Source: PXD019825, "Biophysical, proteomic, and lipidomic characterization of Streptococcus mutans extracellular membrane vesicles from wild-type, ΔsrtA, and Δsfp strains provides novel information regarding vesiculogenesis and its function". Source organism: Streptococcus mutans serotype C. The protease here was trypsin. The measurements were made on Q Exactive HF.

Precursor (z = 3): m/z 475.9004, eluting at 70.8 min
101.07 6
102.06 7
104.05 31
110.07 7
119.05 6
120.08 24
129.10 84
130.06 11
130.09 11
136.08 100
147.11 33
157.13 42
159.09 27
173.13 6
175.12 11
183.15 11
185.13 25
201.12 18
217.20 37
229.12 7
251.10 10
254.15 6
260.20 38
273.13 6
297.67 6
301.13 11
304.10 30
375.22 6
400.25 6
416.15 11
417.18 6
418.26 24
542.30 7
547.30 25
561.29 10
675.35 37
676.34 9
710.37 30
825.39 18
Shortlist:
#1 ALMGDIDYEGTIK	99%
Modifications: none | Theoretical neutral mass: 1424.6857 Da | Error: -4.5 ppm | Bond coverage: 7 of 12 | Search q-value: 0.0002 | Species: Streptococcus mutans | Precursor neutral mass: 1424.679 Da | Residues whose order the peaks leave open: A1-L2, M3-I6, G10-T11
Marked peaks: 147.11: y1 +K | 260.20: y2 +I | 418.26: y4 +GT | 547.30: y5 +E | 710.37: y6 +Y | 825.39: y7 +D | 185.13: b2 +AL | 129.10: y1-H2O | 130.09: y1-NH3 | 400.25: y4-H2O | 201.12: y4-NH3^2 | 157.13: a2 | 229.12: int DI | 304.10: int MGD | 417.18: int LMGD | 102.06: immonium E | 104.05: immonium M | 136.08: immonium Y